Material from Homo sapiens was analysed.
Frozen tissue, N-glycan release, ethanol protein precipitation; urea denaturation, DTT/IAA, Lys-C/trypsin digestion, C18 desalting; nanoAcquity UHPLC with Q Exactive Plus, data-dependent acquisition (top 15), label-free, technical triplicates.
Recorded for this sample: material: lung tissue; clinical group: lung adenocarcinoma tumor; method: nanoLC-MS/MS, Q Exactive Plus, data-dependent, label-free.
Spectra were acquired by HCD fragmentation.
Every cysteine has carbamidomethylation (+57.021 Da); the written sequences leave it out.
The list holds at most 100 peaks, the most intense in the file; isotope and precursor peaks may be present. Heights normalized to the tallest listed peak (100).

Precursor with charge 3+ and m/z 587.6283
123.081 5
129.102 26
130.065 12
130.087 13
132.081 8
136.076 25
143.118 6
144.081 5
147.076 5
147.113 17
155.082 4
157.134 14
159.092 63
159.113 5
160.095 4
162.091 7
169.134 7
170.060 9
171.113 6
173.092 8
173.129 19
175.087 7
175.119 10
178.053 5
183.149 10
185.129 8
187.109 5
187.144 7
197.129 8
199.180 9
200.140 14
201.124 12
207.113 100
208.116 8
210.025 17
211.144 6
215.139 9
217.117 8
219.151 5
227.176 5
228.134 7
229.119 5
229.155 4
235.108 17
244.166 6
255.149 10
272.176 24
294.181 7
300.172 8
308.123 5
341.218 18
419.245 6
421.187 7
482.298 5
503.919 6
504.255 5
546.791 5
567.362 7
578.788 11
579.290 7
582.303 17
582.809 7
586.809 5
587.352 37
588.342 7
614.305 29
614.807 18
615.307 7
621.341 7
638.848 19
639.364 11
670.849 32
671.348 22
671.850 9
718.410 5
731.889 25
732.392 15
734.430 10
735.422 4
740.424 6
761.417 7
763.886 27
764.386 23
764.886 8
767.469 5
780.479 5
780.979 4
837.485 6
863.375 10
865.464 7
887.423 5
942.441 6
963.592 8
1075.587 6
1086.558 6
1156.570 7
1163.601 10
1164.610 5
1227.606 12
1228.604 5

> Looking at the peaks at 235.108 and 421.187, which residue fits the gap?
Peak-to-peak difference 186.079; matches tryptophan (W), residue mass 186.079.

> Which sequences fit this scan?
SFWLATIERSEM[Oxidation]FK
Match confidence: 0.99

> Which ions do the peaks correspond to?
207.11 -> a2, 159.09 -> imm W, 670.85 -> y11^2, 614.31 -> y10^2, 763.89 -> y12^2, 129.10 -> y1-H2O, 731.89 -> y12-CH4SO^2, 764.39 -> y12^2 isotope, 671.35 -> y11^2 isotope, 638.85 -> y11-CH4SO^2, 614.81 -> y10^2 isotope, 235.11 -> b2, 147.11 -> y1, 732.39 -> y12-CH4SO^2 isotope, 130.09 -> y1-NH3, 1227.61 -> y10, 578.79 -> y9^2, 1163.60 -> y10-CH4SO, 671.85 -> y11^2 2nd isotope, 208.12 -> a2 isotope, 764.89 -> y12^2 2nd isotope, 579.29 -> y9^2 isotope, 294.18 -> y2, 1156.57 -> y9, 615.31 -> y10^2 2nd isotope, 421.19 -> b3, 942.44 -> y7, 1228.60 -> y10 isotope, 546.79 -> y9-CH4SO^2, 1164.61 -> y10-CH4SO isotope, 160.10 -> imm W isotope

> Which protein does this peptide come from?
Collagen alpha-1(IV) chain (COL4A1, P02462), residues 1630 to 1643.

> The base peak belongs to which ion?
m/z 207.113 is labelled a2, which refers to the first 2 residues (SF), charge 1+, minus CO.

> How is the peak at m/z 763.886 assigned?
The ion y12^2 gives the peak at m/z 763.886; it corresponds to the last 12 residues (WLATIERSEMFK), charge 2+.